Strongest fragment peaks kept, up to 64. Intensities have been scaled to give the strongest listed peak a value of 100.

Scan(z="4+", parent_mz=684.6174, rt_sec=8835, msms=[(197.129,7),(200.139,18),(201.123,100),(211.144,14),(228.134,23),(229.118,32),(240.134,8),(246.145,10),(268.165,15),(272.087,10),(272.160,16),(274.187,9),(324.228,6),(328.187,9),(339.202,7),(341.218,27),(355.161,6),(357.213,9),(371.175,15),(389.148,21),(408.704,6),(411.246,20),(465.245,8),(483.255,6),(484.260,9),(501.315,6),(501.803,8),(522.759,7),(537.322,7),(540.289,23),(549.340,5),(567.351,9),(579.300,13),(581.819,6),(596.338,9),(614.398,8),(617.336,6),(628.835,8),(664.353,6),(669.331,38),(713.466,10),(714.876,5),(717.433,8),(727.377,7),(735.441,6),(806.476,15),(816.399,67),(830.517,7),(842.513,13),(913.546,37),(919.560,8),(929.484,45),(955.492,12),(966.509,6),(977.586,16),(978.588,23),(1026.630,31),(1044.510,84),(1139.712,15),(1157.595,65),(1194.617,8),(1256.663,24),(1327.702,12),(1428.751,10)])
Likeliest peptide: DIC[Carbamidomethyl]PILKDPAALTAVIDLFEEHVR
Match probability: 99%
Competing matches: none found
Mods: carbamidomethylation on C3 | Bond coverage: 15 of 23 | Species: Dicentrarchus labrax | Stretches of unproven order: D1-I2, P4-D8, P9-A11, V23-R24
Fragment assignments:
201.123	a2
1044.510	y8
816.399	y6
1157.595	y9
929.484	y7
669.331	y5
229.118	b2
1256.663	y10
540.289	y4
389.148	b3
411.246	y3
272.160	internal TAV
371.175	internal IC[Carbamidomethyl]P
211.144	internal PI
579.300	y9 2+
955.492	b8
1327.702	y11
1428.751	y12
274.187	y2
328.187	internal VID
484.260	internal IC[Carbamidomethyl]PI
357.213	internal LKD
567.351	internal PILKD
628.835	y10 2+
1194.617	b11
240.134	internal PAA
465.245	y7 2+
522.759	y8 2+
355.161	internal DPAA
408.704	y6 2+
324.228	internal PIL
664.353	y11 2+
714.876	y12 2+
Another precursor seems to contribute: NLLLAEVLNVIR, charge 2, m/z 683.92; its peaks: b2 228.134, b3 341.218, y4 501.315, y5 614.398, y6 713.466, y7 842.513, y8 913.546, y9 1026.630, y10 1139.712

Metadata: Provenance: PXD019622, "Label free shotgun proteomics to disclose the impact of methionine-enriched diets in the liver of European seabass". The sample was sourced from Dicentrarchus labrax. The sample: material: liver; time: 85 days of feeding. The digest was prepared with trypsin. The instrument was Q Exactive.